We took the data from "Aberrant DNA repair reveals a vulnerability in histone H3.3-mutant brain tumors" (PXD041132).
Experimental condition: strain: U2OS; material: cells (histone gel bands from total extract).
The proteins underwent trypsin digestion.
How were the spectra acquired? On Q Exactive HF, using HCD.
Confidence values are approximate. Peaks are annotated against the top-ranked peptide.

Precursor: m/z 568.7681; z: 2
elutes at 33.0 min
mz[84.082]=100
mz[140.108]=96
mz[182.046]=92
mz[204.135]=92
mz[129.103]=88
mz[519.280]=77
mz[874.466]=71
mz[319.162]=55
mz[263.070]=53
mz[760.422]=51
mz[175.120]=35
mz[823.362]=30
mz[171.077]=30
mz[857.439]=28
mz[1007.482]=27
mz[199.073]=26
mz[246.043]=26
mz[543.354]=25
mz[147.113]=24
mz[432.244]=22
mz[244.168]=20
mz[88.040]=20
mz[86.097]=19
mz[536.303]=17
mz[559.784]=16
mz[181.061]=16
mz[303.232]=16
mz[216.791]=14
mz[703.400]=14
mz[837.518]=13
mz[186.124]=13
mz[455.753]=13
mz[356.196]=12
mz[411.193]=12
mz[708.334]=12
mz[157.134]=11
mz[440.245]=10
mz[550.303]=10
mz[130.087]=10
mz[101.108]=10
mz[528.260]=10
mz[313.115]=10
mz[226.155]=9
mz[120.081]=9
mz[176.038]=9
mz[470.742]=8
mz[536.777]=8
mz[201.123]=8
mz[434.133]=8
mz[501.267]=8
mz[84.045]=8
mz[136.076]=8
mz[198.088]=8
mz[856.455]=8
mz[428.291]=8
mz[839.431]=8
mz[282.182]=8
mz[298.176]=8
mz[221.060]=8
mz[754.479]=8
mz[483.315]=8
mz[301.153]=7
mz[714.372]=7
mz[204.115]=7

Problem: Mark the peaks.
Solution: [(84.082, "imm. K-NH3"), (86.097, "imm. L/I"), (88.040, "a1"), (101.108, "imm. K"), (129.103, "y1-H2O"), (130.087, "y1-NH3"), (147.113, "y1"), (186.124, "y2-H2O"), (199.073, "b2-CH4SO"), (204.135, "y2"), (263.070, "b2"), (301.153, "y3-H2O"), (313.115, "b3-CH4SO"), (319.162, "y3"), (356.196, "internal NGK[Propionyl]"), (432.244, "y4"), (434.133, "b4"), (501.267, "y5-H2O"), (519.280, "y5"), (703.400, "y6"), (760.422, "y7"), (856.455, "y8-H2O"), (857.439, "y8-NH3"), (874.466, "y8")]

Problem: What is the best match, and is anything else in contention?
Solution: DM[Oxidation]NGK[Propionyl]SLDGK
Confidence: 0.90